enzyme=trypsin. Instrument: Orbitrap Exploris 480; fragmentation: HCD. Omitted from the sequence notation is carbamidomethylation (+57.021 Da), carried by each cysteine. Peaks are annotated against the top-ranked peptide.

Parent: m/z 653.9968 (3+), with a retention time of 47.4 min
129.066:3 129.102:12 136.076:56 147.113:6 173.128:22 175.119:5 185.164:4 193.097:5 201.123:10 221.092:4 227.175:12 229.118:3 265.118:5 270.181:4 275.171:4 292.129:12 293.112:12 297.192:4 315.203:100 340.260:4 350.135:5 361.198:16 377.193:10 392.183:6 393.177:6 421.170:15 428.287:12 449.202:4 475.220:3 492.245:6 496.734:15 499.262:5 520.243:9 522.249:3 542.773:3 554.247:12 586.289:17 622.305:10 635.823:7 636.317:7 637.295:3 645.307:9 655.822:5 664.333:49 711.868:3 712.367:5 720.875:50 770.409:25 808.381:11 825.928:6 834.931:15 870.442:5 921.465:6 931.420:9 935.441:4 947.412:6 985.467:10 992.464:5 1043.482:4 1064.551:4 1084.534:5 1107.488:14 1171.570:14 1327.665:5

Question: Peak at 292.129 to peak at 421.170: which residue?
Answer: A residue mass of 129.043, that of glutamate (E), matches the observed gap of 129.041.

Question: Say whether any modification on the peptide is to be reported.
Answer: Negative.

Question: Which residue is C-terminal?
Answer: Lysine (K).

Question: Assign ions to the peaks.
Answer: 147.11 (y1), 275.17 (y2), 499.26 (y4), 870.44 (y7), 985.47 (y8), 1084.53 (y9), 542.77 (y9²⁺), 1171.57 (y10), 586.29 (y10²⁺), 635.82 (y11²⁺), 1327.67 (y12), 664.33 (y12²⁺), 720.88 (y13²⁺), 770.41 (y14²⁺), 834.93 (y15²⁺), 129.07 (b2), 292.13 (b3), 421.17 (b4), 520.24 (b5), 129.10 (y1-H2O), 655.82 (y12-NH3²⁺), 711.87 (y13-H2O²⁺), 712.37 (y13-NH3²⁺), 825.93 (y15-H2O²⁺), 393.18 (a4), 492.25 (a5), 193.10 (GY-CO internal), 201.12 (EV-CO internal), 221.09 (GY internal), 229.12 (EV internal), 265.12 (YE-CO internal), 270.18 (VIG internal), 293.11 (YE internal), 350.14 (GYE internal), 392.18 (YEV internal), 449.20 (GYEV internal), 136.08 (immonium Y)

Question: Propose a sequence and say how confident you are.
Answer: AGYEVIGVSVDNEKSHQK - firm, 99%